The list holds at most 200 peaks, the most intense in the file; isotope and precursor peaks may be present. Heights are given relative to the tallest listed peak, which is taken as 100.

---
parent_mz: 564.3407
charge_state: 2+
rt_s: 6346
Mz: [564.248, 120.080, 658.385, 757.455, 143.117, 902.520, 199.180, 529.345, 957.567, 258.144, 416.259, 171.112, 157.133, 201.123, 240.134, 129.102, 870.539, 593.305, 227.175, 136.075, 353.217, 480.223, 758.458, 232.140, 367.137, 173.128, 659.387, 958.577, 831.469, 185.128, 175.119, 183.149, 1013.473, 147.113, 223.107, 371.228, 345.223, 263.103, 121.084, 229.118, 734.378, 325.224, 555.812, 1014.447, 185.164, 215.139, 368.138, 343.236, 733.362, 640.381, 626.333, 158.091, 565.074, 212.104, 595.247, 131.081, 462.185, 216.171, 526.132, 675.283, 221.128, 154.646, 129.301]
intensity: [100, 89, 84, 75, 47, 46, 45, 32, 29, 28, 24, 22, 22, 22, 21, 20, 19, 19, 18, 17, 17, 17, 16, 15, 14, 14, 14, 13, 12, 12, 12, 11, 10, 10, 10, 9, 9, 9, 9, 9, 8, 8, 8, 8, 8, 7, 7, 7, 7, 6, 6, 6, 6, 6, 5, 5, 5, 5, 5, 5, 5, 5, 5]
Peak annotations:
ion	m/z
a2	143.12
int. LA-CO	157.13
y1-NH3	158.09
b2	171.11
int. LS-CO	173.13
y1	175.12
int. LA	185.13
int. LS	201.12
int. VE	229.12
y2	232.14
b3-H2O	240.13
b3	258.14
a4	343.24
y3	345.22
b4-H2O	353.22
b4	371.23
y4	416.26
y5	529.35
y6-H2O	640.38
y6	658.39
y6 isotope	659.39
y7	757.46
y7 isotope	758.46
y8	870.54
y9	957.57
y9 isotope	958.58
Likeliest peptide: GLSLVELAIGR (confidence 0.99)
Formula: C50H90N14O15 | Theoretical neutral mass: 1126.6710 Da | Mass error: -3.7 ppm | Matched intensity: 50% | Bonds covered: 9 of 10 | Source protein: Dual specificity mitogen-activated protein kinase kinase 2 (Map2k2, A0A8C2M187) | Protein positions: 254-264 | Species: Cricetulus griseus

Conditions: The analysed material came from Cricetulus griseus. The sample: strain: CHO-K1 (monoclonal antibody producing); material: cells; medium: SFM-II; treatment: temperature shift to 31 °C. Digest: trypsin. How were the spectra acquired? On Orbitrap Eclipse, using HCD.